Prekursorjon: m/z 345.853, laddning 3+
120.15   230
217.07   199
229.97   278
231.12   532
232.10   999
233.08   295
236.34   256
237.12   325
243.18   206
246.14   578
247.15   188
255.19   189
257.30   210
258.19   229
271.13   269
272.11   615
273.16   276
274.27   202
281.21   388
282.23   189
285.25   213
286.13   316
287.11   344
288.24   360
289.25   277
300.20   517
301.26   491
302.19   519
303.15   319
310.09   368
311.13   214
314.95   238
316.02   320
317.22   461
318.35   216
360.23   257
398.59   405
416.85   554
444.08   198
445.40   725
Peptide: DSLFILDGR
Probability correct: 0.50
Neutral mass: 1034.537 Da
Fragment ions:
mz,ion
120.15,imm. F
231.12,y4++
232.10,y2+
287.11,y5++
288.24,a3+
316.02,b3+

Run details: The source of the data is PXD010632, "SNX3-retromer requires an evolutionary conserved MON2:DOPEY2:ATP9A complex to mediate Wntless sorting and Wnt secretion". Species sampled: Homo sapiens. Conditions of this sample: strain: RPE-1; material: cell lysate; extract: GFP nanotrap immunoprecipitation; silac channels: GFP (light), GFP-SNX3 (medium), GFP-SNX12 (heavy). Digestion of the proteins employed trypsin. MS/MS on LTQ Orbitrap Velos, fragmentation by CID. Fragment masses are of low resolution, good to about 0.5 m/z.